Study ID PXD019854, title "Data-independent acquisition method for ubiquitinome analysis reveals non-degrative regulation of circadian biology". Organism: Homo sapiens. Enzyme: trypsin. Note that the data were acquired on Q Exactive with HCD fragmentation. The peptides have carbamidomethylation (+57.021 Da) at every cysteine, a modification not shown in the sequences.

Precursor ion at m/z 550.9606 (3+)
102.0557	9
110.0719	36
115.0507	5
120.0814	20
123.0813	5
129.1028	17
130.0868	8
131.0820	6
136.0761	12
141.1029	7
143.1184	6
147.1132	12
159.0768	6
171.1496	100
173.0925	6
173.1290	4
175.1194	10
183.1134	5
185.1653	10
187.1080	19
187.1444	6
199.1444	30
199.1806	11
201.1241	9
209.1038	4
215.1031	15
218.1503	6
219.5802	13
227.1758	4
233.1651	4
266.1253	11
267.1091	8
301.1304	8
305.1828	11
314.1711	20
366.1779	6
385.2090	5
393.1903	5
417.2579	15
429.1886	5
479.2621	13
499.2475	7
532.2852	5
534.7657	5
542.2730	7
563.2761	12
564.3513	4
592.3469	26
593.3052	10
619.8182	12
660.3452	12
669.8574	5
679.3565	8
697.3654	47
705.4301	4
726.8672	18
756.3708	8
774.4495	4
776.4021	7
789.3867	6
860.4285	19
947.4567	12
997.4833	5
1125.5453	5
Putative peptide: VVDVIGAHYPGTHSAK
Conf.: confident
Also possible: -
Elemental formula: C74H115N21O22 | Precursor error: +4.5 ppm | Cleavages seen: 12 of 15 | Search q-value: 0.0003 | From protein: Galactocerebrosidase (GALC, P54803) | Neutral mass: 1649.860 Da | Order not fixed by the main ion series: P10-H13
Ion assignments:
  110.07 imm H
  129.10 y1-H2O
  130.09 y1-NH3
  131.08 int. GT-CO
  136.08 imm Y
  147.11 y1
  159.08 int. GT
  171.15 a2
  187.11 int. VD-CO
  199.14 b2
  201.12 y2-NH3
  209.10 int. AH
  215.10 int. VD
  218.15 y2
  266.13 int. GAH
  301.13 int. HY
  305.18 y3
  314.17 b3
  385.21 int. DVIG
  393.19 int. PGTH
  429.19 int. GAHY
  499.25 y9²⁺
  534.77 y10²⁺
  563.28 y11²⁺
  619.82 y12²⁺
  660.35 y13-H2O²⁺
  679.36 y7-H2O
  697.37 y7
  726.87 y14²⁺
  776.40 y15²⁺
  860.43 y8
  997.48 y9
  1125.55 y11